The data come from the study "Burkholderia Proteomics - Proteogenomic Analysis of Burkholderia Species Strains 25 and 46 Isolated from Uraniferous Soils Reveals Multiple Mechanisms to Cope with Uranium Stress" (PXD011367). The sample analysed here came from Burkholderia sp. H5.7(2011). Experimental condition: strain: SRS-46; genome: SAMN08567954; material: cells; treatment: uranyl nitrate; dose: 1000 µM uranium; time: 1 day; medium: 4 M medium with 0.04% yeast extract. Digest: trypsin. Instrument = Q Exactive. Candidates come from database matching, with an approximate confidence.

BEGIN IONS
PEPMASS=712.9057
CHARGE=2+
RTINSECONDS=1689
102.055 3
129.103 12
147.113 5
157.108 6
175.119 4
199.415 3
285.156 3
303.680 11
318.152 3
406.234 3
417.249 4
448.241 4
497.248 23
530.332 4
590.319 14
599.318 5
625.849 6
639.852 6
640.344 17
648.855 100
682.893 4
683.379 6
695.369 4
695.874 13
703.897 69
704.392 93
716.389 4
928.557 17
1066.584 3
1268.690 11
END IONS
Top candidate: RPQDRIEIGNVK (0.99)
Matched intensity: 60%
Cleavages seen: 6 of 11
Measured neutral mass: 1423.797 Da
Ions assigned: 704.392 is precursor-17^2, 703.897 is precursor-18^2, 497.248 is b4, 928.557 is y8, 590.319 is b10^2, 129.103 is y1-18, 1268.690 is y11, 639.852 is b11^2, 625.849 is y11-18^2, 147.113 is y1, 530.332 is y5, 417.249 is y4, 448.241 is b7^2, 285.156 is int(IGN), 102.055 is imm. E